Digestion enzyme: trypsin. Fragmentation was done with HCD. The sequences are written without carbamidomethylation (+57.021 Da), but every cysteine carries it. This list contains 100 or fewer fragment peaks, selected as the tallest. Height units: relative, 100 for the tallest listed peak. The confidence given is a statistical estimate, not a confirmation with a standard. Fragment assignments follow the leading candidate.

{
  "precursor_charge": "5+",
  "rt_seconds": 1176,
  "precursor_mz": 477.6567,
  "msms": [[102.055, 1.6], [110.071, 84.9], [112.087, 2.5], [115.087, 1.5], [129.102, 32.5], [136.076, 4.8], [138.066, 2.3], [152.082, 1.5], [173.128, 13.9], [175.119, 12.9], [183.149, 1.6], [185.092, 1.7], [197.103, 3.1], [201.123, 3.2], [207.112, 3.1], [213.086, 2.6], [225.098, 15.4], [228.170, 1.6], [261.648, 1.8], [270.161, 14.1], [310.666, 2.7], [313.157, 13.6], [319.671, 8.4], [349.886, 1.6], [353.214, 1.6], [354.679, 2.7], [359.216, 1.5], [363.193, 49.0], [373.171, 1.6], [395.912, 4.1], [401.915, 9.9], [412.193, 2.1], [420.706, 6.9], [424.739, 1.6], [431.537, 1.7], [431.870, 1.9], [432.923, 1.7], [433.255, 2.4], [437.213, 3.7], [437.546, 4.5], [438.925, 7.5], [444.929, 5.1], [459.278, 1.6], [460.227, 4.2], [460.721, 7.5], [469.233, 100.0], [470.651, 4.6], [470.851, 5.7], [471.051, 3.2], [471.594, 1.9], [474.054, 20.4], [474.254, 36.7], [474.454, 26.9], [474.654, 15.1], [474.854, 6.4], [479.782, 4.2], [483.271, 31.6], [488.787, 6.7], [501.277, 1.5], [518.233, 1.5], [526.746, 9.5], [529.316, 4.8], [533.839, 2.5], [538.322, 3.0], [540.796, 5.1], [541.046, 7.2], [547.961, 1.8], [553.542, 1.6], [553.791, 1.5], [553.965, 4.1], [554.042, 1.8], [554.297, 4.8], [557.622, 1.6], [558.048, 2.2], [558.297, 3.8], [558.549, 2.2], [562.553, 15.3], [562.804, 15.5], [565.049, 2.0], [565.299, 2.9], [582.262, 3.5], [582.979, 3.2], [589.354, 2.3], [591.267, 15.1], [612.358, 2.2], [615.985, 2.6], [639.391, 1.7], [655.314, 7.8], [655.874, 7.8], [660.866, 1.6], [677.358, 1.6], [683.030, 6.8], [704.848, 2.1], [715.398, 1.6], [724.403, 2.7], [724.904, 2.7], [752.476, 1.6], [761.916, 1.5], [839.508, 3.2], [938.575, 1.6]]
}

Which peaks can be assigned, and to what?
175.119 y(1); 270.161 y(4)++; 363.193 y(6)++; 420.706 y(7)++; 469.233 y(8)++; 313.157 y(8)+++; 526.746 y(9)++; 591.267 y(10)++; 655.314 y(11)++; 437.213 y(11)+++; 704.848 y(12)++; 582.979 y(15)+++; 683.030 y(18)+++; 225.098 b(2); 319.671 b(6)++; 424.739 b(8)++; 488.787 b(9)++; 538.322 b(10)++; 359.216 b(10)+++; 401.915 b(11)+++; 444.929 b(12)+++; 724.403 b(13)++; 483.271 b(13)+++; 553.965 b(15)+++; 615.985 b(17)+++; 261.648 y(4)-NH3++; 354.679 y(6)-NH3++; 412.193 y(7)-NH3++; 460.227 y(8)-H2O++; 460.721 y(8)-NH3++; 518.233 y(9)-NH3++; 582.262 y(10)-H2O++; 310.666 b(6)-H2O++; 479.782 b(9)-H2O++; 529.316 b(10)-H2O++; 715.398 b(13)-H2O++; 197.103 a(2); 474.054 p-H2O^5; 474.254 p-NH3^5; 173.128 internal-SL-CO; 185.092 internal-DP-CO; 201.123 internal-SL; 213.086 internal-DP; 228.170 internal-KV; 373.171 internal-KED; 102.055 Imm-E; 110.071 Imm-H; 112.087 Imm-R-NH3; 437.546 y(11)+++ 13C; 474.454 p-NH3^5 13C; 474.654 p-NH3^5 13C2; 474.854 p-NH3^5 13C3; 554.297 b(15)+++ 13C; 724.904 b(13)++ 13C

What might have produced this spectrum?
HSLSGRPLKVKEDPDGEHARR
Reliability: confident

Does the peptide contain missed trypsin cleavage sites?
Missed after K9, K11 and R20; count 3.

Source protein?
Heterogeneous nuclear ribonucleoprotein M (HNRNPM, P52272), residues 135 to 155.